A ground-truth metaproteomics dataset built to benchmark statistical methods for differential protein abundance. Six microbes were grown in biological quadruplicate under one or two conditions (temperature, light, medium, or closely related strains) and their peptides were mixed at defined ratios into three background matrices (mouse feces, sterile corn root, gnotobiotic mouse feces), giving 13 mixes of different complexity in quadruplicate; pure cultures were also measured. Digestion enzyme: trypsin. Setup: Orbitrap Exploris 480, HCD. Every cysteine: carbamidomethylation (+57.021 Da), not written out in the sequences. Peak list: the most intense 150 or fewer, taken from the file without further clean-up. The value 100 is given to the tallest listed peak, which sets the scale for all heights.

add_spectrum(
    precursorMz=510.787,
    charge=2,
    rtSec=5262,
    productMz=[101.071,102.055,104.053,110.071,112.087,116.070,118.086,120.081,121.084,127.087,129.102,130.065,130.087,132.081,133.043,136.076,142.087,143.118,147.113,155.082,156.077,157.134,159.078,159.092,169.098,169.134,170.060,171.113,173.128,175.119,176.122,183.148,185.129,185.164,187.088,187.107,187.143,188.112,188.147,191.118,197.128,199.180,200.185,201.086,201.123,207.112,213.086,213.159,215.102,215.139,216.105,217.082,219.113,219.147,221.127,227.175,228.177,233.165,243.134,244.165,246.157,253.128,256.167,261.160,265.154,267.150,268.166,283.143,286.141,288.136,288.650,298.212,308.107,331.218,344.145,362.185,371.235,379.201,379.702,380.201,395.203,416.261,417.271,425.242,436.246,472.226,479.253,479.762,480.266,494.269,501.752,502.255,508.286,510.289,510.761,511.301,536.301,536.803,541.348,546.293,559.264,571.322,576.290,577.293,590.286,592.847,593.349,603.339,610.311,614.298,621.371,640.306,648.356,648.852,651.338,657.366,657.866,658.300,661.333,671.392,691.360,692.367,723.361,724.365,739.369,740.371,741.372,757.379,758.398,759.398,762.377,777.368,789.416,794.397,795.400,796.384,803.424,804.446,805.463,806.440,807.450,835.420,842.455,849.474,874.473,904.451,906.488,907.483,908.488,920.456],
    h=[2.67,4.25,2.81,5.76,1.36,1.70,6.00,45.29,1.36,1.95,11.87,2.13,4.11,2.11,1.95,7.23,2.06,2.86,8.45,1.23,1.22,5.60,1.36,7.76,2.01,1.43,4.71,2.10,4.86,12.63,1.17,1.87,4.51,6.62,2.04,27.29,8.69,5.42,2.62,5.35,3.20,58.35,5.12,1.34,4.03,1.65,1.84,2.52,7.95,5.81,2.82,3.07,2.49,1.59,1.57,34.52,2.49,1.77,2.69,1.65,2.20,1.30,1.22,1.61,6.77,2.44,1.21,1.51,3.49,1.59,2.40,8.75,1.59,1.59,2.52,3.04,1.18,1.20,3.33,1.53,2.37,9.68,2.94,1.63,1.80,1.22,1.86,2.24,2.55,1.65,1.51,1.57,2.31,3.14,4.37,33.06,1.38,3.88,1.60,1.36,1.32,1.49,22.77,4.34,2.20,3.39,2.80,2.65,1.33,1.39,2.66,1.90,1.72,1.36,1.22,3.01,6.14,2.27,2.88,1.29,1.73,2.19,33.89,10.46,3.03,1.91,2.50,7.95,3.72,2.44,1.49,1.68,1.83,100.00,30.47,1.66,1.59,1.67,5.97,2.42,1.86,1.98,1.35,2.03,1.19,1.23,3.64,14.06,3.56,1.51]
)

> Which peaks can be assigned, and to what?
m/z 175.119: y1 +R
m/z 246.157: y2 +A
m/z 416.261: y4 +GL
m/z 576.290: y5 +C
m/z 288.650: y5(2+)
m/z 723.361: y6 +F
m/z 362.185: y6(2+)
m/z 794.397: y7 +A
m/z 907.483: y8 +L
m/z 227.175: b2 +LL
m/z 298.212: b3 +A
m/z 559.264: y5-NH3
m/z 777.368: y7-NH3
m/z 199.180: a2
m/z 143.118: int. GL-CO
m/z 157.134: int. LA-CO
m/z 171.113: int. GL
m/z 185.129: int. LA
m/z 191.118: int. AF-CO
m/z 219.113: int. AF
m/z 308.107: int. FC
m/z 112.087: R-NH3 immonium
m/z 120.081: F immonium
m/z 133.043: C(cam) immonium
m/z 121.084: F immonium iso1
m/z 176.122: y1 iso1
m/z 200.185: a2 iso1
m/z 228.177: b2 iso1
m/z 577.293: y5 iso1
m/z 724.365: y6 iso1
m/z 795.400: y7 iso1
m/z 908.488: y8 iso1

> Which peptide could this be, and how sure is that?
1. LLAFCGLAR: 0.99